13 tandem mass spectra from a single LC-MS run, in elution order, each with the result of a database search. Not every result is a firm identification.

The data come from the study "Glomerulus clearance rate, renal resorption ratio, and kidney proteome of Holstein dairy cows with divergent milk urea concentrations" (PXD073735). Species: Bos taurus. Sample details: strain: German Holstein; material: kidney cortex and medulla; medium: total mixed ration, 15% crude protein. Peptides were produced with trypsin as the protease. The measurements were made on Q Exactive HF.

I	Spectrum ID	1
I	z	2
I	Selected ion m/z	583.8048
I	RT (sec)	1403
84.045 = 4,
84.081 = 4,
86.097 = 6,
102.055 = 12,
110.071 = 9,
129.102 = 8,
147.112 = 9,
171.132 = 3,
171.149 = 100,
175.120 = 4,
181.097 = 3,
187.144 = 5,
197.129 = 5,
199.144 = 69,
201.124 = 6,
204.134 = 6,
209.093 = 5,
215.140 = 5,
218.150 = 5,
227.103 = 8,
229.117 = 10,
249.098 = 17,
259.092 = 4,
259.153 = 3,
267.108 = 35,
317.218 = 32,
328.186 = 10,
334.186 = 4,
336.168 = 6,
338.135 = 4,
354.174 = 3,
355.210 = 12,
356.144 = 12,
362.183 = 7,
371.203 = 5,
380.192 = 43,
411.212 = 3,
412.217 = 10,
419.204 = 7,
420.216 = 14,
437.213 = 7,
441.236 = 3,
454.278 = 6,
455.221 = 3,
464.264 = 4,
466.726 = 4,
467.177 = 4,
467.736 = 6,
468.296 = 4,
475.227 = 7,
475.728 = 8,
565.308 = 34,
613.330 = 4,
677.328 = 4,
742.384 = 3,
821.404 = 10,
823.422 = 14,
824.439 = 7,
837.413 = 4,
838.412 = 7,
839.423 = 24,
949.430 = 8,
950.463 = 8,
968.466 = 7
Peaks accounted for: 147.11 -> y1 +K | 218.15 -> y2 +A | 371.20 -> y3 +H[+15.9949] | 613.33 -> y5 +EI | 839.42 -> y7 +PE | 420.22 -> y7^2+ | 968.47 -> y8 +E | 199.14 -> b2 +VV | 328.19 -> b3 +E | 129.10 -> y1-18 | 201.12 -> y2-17 | 354.17 -> y3-17 | 411.21 -> y7-18^2+ | 950.46 -> y8-18 | 475.73 -> y8-18^2+ | 171.15 -> a2 | 209.09 -> int EP-18 | 227.10 -> int EP | 229.12 -> int VE | 259.09 -> int EE | 338.14 -> int EPE-18 | 356.14 -> int EPE | 84.05 -> imm. E-18 | 84.08 -> imm. K-17 | 86.10 -> imm. L/I | 102.06 -> imm. E | 110.07 -> imm. H
ID: VVEPEEIH[+15.9949]AK
Conf.: fair, 70%

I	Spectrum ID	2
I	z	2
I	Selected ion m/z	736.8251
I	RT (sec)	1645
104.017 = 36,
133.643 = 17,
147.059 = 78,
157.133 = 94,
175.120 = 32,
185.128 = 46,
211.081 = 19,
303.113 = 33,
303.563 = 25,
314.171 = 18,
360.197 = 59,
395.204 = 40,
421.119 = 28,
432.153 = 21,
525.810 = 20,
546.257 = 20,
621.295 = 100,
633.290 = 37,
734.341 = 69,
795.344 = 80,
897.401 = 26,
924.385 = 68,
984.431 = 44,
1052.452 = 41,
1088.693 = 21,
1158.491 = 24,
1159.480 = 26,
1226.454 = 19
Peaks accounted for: 175.12 -> y1 +R | 360.20 -> y3 +GQ | 546.26 -> y5 +AD | 633.29 -> y6 +S | 734.34 -> y7 +T | 897.40 -> y8 +Y | 984.43 -> y9 +S | 1158.49 -> y10 +C[+71.0371] | 185.13 -> b2 +AI | 314.17 -> b3 +E | 157.13 -> a2
ID: AIEC[+71.0371]SYTSADGQR as its M+1 isotope
Conf.: firm, 99%
Molecular formula: C59H94N18O24S; Backbone bonds with an ion: 9 of 12

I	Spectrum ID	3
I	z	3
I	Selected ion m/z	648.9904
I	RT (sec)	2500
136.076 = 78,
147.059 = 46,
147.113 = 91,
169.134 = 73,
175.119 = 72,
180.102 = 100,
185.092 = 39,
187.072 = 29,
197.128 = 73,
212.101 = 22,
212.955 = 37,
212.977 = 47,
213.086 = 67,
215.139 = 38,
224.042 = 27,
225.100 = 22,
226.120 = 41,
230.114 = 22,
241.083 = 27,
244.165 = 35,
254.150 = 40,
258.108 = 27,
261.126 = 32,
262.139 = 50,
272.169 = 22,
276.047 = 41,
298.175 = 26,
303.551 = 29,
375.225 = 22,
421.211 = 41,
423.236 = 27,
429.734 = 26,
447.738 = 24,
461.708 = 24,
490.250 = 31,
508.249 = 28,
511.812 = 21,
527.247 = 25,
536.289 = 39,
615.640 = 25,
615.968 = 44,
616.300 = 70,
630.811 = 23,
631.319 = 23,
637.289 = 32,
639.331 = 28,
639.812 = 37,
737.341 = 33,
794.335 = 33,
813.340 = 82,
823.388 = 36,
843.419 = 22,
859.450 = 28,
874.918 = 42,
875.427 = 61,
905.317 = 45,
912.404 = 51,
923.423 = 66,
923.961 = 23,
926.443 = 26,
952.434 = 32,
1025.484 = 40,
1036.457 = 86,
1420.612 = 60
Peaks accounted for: 147.11 -> y1 +K | 262.14 -> y2 +D | 375.23 -> y3 +L | 490.25 -> y4 +N[+0.9840] | 637.29 -> y5 +M[+15.9949] | 823.39 -> y7 +SV | 952.43 -> y8 +E | 1420.61 -> y13 | 874.92 -> y16^2+ +SIK | 615.97 -> y17^3+ +P | 197.13 -> b2 +VP | 169.13 -> a2 | 258.11 -> int AGE | 298.18 -> int PSI | 616.30 -> y17^3+ isotope | 875.43 -> y16^2+ isotope
ID: VPSIKPNAGEESVM[+15.9949]N[+0.9840]LDK
Conf.: firm, 99%
Molecular formula: C82H137N21O31S; Error: -0.8 ppm; Backbone bonds with an ion: 10 of 17

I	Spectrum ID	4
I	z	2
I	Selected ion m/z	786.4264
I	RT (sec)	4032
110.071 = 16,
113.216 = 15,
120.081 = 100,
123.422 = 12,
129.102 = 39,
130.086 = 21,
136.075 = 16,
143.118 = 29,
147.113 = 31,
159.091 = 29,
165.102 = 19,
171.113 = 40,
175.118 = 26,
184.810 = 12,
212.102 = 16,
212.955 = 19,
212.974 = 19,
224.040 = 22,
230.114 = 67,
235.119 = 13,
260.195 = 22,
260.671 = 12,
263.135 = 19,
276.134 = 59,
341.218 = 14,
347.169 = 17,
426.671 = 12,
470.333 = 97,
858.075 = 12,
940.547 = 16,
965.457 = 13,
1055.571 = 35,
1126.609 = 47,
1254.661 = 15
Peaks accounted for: 147.11 -> y1 +K | 260.20 -> y2 +L | 470.33 -> y4 +PI | 940.55 -> y8 | 1055.57 -> y9 +N[+0.9840] | 1126.61 -> y10 +A | 1254.66 -> y11 +Q | 171.11 -> b2 +AV | 129.10 -> y1-18 | 130.09 -> y1-17 | 143.12 -> a2 | 276.13 -> int FQ | 347.17 -> int FQA | 120.08 -> imm. F
ID: AVFQAN[+0.9840]QDNLPILK
Conf.: good, 95%
Molecular formula: C71H114N18O22; Error: +1.7 ppm; Backbone bonds with an ion: 8 of 13

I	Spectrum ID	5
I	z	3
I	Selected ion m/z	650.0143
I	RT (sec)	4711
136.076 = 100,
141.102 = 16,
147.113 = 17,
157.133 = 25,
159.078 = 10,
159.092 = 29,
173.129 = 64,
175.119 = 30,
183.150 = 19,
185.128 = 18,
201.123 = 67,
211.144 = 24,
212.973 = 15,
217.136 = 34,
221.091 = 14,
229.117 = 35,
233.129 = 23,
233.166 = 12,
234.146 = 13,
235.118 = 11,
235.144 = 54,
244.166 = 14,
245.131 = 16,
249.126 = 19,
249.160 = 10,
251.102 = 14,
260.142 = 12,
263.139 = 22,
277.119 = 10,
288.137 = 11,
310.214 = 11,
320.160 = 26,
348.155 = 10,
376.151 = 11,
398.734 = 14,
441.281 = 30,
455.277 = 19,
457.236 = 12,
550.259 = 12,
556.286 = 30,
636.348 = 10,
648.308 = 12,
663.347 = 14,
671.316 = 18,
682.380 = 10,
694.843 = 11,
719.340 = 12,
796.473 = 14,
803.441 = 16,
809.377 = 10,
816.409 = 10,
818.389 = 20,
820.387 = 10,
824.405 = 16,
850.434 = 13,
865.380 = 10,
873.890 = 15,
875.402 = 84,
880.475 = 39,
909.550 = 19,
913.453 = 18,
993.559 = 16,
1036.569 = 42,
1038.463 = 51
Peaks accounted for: 175.12 -> y1 +R | 556.29 -> y4 +YFA | 671.32 -> y5 +D | 818.39 -> y6 +F | 875.40 -> y7 +G | 1038.46 -> y8 +Y | 796.47 -> b7 | 398.73 -> b7^2+ | 909.55 -> b8 +L | 455.28 -> b8^2+ | 136.08 -> imm. Y
ID: TRKPLEALYGFDYFAR as its M+1 isotope
Conf.: good, 90%
Molecular formula: C92H135N23O24; Backbone bonds with an ion: 7 of 15

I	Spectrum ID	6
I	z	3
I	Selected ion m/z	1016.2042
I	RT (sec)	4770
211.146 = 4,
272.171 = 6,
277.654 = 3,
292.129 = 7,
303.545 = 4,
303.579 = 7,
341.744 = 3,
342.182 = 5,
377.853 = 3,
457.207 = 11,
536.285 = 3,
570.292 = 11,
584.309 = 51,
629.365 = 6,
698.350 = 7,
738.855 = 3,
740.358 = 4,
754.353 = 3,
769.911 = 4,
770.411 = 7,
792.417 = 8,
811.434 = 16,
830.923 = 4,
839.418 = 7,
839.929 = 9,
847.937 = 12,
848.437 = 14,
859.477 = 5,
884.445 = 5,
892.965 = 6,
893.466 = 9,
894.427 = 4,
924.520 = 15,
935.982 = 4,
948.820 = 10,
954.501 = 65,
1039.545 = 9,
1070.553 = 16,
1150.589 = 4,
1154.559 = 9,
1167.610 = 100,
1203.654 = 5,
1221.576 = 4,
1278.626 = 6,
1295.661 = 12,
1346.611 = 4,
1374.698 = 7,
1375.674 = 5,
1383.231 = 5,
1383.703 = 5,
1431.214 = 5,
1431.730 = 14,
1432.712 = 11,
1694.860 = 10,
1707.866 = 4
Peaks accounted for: 629.37 -> y6 | 859.48 -> y8 +TE | 1070.55 -> y10 +PN | 1167.61 -> y11 +P | 584.31 -> y11^2+ | 1295.66 -> y12 +Q | 1203.65 -> y22^2+ | 1383.23 -> y25^2+ +PFD | 1431.73 -> y26^2+ +P | 1150.59 -> y11-17 | 1278.63 -> y12-17 | 1374.70 -> y25-17^2+ | 342.18 -> int PPF | 457.21 -> int PPFD | 570.29 -> int PPFDI | 698.35 -> int PPFDIQ
ID: AIPPFDIQIIDDKGN[+0.9840]IQPPNTEGNIGIR
Conf.: tentative, 40%
Other possibilities: AIPPFDIQIIDDKGNIQPPNTEGNIGIR as its M+1 isotope (speculative, 25%); AIPPFDIQ[+0.9840]IIDDKGNIQPPNTEGNIGIR (speculative, 20%)

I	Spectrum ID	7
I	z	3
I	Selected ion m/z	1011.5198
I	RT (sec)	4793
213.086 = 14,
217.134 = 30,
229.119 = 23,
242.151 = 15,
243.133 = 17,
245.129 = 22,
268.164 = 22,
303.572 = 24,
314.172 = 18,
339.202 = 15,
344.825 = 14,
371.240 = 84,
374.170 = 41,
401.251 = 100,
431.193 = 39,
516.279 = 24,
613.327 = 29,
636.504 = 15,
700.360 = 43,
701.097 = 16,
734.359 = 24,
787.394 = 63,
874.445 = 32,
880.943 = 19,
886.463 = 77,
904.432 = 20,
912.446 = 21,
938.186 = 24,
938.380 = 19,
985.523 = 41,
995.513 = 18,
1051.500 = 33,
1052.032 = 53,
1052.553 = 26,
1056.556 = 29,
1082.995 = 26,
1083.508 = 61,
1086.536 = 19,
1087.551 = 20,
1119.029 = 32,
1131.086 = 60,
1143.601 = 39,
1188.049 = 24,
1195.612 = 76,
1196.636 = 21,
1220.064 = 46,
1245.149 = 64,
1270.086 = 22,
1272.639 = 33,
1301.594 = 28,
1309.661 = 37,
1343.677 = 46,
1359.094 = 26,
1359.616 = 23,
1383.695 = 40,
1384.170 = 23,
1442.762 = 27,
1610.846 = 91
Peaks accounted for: 401.25 -> y3 +P[+15.9949]IR | 516.28 -> y4 +D | 613.33 -> y5 +P | 700.36 -> y6 +S | 787.39 -> y7 +S | 886.46 -> y8 +V | 985.52 -> y9 +V | 1056.56 -> y10 +A | 1143.60 -> y11 +S | 1272.64 -> y12 +E | 1343.68 -> y13 +A | 1442.76 -> y14 +V | 1610.85 -> y16 +PA | 874.45 -> y17^2+ +H | 995.51 -> y19^2+ +IE | 1131.09 -> y22^2+ +SAL | 1195.61 -> y23^2+ +E | 1245.15 -> y24^2+ +V | 1309.66 -> y25^2+ +E | 268.16 -> b3 +IGP | 912.45 -> b9-18 | 213.09 -> int PD | 217.13 -> int PF-28 | 229.12 -> int EV | 242.15 -> int AVA | 243.13 -> int IE | 245.13 -> int PF | 339.20 -> int PAVA | 374.17 -> int PFE | 431.19 -> int GPFE
ID: IGPFEVESALIEHPAVAESAVVSSPDP[+15.9949]IR
Conf.: fair, 70%

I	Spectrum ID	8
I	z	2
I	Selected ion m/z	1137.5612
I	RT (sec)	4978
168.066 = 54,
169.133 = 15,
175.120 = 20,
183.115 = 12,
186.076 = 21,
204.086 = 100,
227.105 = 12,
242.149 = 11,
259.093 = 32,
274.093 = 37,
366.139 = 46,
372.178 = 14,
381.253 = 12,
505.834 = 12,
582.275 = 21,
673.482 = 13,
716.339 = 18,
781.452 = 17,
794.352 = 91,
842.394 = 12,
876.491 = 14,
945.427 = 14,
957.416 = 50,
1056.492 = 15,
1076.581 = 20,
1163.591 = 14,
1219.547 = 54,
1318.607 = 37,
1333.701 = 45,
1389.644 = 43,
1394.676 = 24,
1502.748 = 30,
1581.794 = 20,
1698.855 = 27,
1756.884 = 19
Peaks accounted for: 582.28 -> y4 | 794.35 -> y6 +PD | 957.42 -> y7 +Y | 1056.49 -> y8 +V | 1219.55 -> y9 +Y | 1318.61 -> y10 +V | 1389.64 -> y11 +A | 1502.75 -> y12 +L | 1698.86 -> y14 +PV | 259.09 -> b2 +EE | 372.18 -> b3 +I
ID: EEIFGPVLAVYVYPDE[+14.0157]EYK
Conf.: tentative, 45%
Other possibilities: EEIFGPVLAVYVYPDEE[+14.0157]YK (tentative, 45%)

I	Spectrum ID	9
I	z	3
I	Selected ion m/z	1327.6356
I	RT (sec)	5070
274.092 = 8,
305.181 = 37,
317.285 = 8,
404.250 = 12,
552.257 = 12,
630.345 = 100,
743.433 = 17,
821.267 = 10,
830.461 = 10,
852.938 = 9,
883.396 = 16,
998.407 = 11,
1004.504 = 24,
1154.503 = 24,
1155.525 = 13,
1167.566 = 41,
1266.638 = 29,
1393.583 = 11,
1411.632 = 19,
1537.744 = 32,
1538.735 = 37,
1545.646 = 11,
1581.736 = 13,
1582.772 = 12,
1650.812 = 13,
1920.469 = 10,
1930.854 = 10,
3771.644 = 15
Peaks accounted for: 305.18 -> y3 +GTK | 404.25 -> y4 +V | 630.35 -> y6 +PE | 743.43 -> y7 +L | 830.46 -> y8 +S | 1004.50 -> y9 +C[+71.0371] | 1167.57 -> y10 +Y | 1266.64 -> y11 +V | 1537.74 -> y14 +GDV | 1650.81 -> y15 +L | 552.26 -> b4 | 883.40 -> b7 +TTE | 998.41 -> b8 +N[+0.9840] | 1154.50 -> b10 +GV | 1411.63 -> b13 +GTV | 1581.74 -> b15 +GI | 852.94 -> y16-17^2+ | 1538.74 -> y14 isotope
ID: HEWVTTEN[+0.9840]GVGTVGISNFAQEALGDVVYC[+71.0371]SLPEVGTK as its M+2 isotope
Conf.: good, 90%
Molecular formula: C175H268N44O60S; Backbone bonds with an ion: 16 of 36

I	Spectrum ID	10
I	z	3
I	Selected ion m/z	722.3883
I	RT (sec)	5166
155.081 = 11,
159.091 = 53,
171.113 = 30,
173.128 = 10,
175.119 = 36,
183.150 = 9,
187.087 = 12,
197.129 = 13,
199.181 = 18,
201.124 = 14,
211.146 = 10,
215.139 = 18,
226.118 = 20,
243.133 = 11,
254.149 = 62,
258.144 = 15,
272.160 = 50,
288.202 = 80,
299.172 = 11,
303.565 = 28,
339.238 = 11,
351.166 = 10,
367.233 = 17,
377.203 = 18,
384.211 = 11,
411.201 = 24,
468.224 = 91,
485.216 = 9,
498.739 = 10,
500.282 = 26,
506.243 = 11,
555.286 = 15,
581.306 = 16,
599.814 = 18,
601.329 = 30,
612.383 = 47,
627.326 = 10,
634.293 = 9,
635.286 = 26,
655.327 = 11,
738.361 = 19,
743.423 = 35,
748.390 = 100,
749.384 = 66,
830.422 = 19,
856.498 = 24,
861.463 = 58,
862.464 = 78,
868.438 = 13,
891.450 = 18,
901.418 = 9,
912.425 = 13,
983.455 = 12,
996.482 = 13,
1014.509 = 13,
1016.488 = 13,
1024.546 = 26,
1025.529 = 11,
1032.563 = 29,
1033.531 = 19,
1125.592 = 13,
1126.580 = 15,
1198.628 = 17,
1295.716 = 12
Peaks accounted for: 175.12 -> y1 +R | 288.20 -> y2 +L | 500.28 -> y4 +PD | 601.33 -> y5 +T | 1024.55 -> y8 +YLF | 1125.59 -> y9 +T | 171.11 -> b2 +GL | 272.16 -> b3 +T | 254.15 -> b3-18 | 367.23 -> b4-18 | 226.12 -> int PGA | 299.17 -> int QGL | 485.22 -> int PGAMQ
ID: GLTLPGAMQGLTYLFTPDLR as its M+1 isotope
Conf.: firm, 98%
Molecular formula: C99H158N24O28S; Backbone bonds with an ion: 8 of 19

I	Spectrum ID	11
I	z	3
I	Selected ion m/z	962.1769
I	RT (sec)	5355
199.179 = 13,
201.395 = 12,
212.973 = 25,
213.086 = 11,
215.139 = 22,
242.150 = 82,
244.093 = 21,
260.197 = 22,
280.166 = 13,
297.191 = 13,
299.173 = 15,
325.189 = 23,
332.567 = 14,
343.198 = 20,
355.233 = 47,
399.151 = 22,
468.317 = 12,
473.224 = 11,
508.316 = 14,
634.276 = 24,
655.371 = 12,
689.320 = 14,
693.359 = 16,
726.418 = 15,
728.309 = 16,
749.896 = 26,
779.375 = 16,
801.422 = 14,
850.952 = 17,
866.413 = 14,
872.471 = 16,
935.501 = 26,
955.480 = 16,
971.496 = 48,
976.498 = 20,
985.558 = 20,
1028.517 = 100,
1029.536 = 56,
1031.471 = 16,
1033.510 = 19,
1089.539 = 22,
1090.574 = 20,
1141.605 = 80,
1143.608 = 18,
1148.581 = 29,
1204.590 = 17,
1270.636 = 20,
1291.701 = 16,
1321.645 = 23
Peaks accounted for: 260.20 -> y2 +LK | 508.32 -> y4 +TF | 655.37 -> y5 +F | 726.42 -> y6 +A | 971.50 -> y9 +GGM | 1028.52 -> y10 +G | 1141.61 -> y11 +I | 693.36 -> y13^2+ +MI | 242.15 -> b2 +IQ | 355.23 -> b3 +L | 468.32 -> b4 +I | 749.90 -> b13^2+ | 244.09 -> int NE | 343.20 -> int DKV
ID: IQLISNMLDKVNEMIIGGGMAFTFLK as its M+1 isotope
Conf.: good, 85%
Molecular formula: C130H215N31O36S3; Backbone bonds with an ion: 11 of 25

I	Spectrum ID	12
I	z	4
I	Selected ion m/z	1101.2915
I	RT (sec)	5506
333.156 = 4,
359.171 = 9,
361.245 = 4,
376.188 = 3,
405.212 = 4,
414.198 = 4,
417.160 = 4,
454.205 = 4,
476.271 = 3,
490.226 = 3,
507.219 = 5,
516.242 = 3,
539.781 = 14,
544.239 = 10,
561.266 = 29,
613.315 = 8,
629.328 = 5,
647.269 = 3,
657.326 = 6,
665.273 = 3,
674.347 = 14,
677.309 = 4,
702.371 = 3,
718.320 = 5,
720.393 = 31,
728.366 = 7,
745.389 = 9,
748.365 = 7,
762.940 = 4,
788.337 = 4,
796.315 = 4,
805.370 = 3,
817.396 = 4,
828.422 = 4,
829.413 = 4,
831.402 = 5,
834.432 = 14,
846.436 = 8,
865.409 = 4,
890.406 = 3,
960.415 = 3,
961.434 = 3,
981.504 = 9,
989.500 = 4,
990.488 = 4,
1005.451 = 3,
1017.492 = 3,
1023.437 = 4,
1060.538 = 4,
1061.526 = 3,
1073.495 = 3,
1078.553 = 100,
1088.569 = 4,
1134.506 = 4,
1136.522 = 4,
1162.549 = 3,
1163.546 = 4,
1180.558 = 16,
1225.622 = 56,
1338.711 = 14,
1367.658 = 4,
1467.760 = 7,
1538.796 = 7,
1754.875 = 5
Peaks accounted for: 361.25 -> y3 +LTK | 476.27 -> y4 +D | 720.39 -> y6 +PF | 834.43 -> y7 +N | 981.50 -> y8 +F | 1078.55 -> y9 +P | 539.78 -> y9^2+ | 1225.62 -> y10 +F | 613.32 -> y10^2+ | 1338.71 -> y11 +I | 1467.76 -> y12 +E | 1538.80 -> y13 +A | 1754.88 -> y15 +SE | 376.19 -> b3 +DLF | 490.23 -> b4 +N | 561.27 -> b5 +A | 674.35 -> b6 +I | 745.39 -> b7 +A | 846.44 -> b8 +T | 1017.49 -> b10 +GN | 1180.56 -> b11 +Y | 702.37 -> y6-18 | 817.40 -> y7-17 | 1060.54 -> y9-18 | 1061.53 -> y9-17 | 544.24 -> b5-17 | 657.33 -> b6-17 | 728.37 -> b7-17 | 828.42 -> b8-18 | 829.41 -> b8-17 | 1162.55 -> b11-18 | 1163.55 -> b11-17 | 989.50 -> a10 | 333.16 -> int FNA | 359.17 -> int PFN | 405.21 -> int YIQ | 417.16 -> int SEAE | 718.32 -> int PFNPFD | 748.37 -> int PSWTLY
ID: DLFNAIATGNYPSWTLYIQVMTFSEAEIFPFNPFDLTK as its M+1 isotope
Conf.: good, 95%
Molecular formula: C209H298N44O59S; Backbone bonds with an ion: 19 of 37

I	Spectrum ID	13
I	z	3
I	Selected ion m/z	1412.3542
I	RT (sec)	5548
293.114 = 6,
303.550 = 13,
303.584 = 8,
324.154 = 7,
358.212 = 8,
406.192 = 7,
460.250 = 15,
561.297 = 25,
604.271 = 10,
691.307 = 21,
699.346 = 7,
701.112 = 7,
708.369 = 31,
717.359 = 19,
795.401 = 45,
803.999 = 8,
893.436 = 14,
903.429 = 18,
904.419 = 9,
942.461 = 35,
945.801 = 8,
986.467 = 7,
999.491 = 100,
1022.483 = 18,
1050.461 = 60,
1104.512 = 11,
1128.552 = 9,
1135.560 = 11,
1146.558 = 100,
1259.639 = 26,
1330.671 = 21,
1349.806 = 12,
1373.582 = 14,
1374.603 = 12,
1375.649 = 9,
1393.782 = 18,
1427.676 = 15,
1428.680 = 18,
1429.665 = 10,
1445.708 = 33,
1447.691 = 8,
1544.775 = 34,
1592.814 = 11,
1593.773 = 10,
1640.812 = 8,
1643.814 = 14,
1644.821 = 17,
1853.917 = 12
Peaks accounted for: 460.25 -> y4 | 561.30 -> y5 +T | 708.37 -> y6 +F | 795.40 -> y7 +S | 942.46 -> y8 +F | 999.49 -> y9 +G | 1146.56 -> y10 +F | 1259.64 -> y11 +I | 1330.67 -> y12 +A | 1445.71 -> y13 +D | 1544.78 -> y14 +V | 1643.81 -> y15 +V | 604.27 -> b5 | 717.36 -> b6 +L | 903.43 -> b8 +GE | 1050.46 -> b9 +M[+15.9949] | 1128.55 -> y10-18 | 1427.68 -> y13-18 | 1428.68 -> y13-17 | 699.35 -> b6-18 | 986.47 -> b9-64 | 293.11 -> int YE | 324.15 -> int PPE | 358.21 -> int IPF | 691.31 -> int PFLGEM[+15.9949] | 1644.82 -> y15 isotope
ID: MDIPFLGEM[+15.9949]PPEPMLIDELYELVVDAIFGFSFTGEVR as its M+2 isotope
Conf.: good, 90%
Molecular formula: C196H294N40O58S3; Backbone bonds with an ion: 16 of 36